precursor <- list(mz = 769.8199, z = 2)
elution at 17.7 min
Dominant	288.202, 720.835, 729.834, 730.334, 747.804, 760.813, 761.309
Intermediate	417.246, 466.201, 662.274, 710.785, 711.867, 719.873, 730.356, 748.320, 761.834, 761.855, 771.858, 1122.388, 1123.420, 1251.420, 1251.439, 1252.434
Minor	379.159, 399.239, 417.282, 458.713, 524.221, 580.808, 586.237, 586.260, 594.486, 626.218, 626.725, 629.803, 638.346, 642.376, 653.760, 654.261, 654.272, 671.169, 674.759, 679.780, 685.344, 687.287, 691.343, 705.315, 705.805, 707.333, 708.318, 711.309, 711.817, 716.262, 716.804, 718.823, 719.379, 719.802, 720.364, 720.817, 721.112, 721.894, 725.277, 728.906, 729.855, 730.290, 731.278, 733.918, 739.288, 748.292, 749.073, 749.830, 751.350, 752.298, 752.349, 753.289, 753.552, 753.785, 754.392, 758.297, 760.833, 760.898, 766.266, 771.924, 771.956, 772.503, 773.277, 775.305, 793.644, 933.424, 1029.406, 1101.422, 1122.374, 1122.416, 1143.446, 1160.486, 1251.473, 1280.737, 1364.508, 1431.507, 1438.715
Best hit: TNYNDRY[Phospho]DEIR
Confidence: near certain
Also possible: nothing close
Modifications: phosphorylation on Y7; Chemical formula: C61H92N19O26P; Calculated mass: 1537.6199 Da; Error: +3.5 ppm; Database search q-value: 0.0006; Source protein: Large ribosomal subunit protein eL8 (RPL7A, P62424); Precursor neutral mass: 1537.625 Da
Assignments:
y2: 288.202
y3: 417.246
y5: 775.305
y6++: 466.201
y8: 1160.486
y9++: 662.274
b3: 379.159
b8: 1122.388
b9: 1251.439
b9++: 626.218
b10: 1364.508
y3-H2O: 399.239
y7-NH3: 1029.406
y8-NH3: 1143.446
y9-NH3++: 653.760
y10-NH3++: 710.785
precursor-H3PO4++: 720.835
precursor-H2O++: 760.813
precursor-NH3++: 761.309
b9++ M+1: 626.725
y9-NH3++ M+1: 654.261
b9 M+1: 1252.434

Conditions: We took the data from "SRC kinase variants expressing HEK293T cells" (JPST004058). Species of origin: Homo sapiens. Digestion was done with trypsin.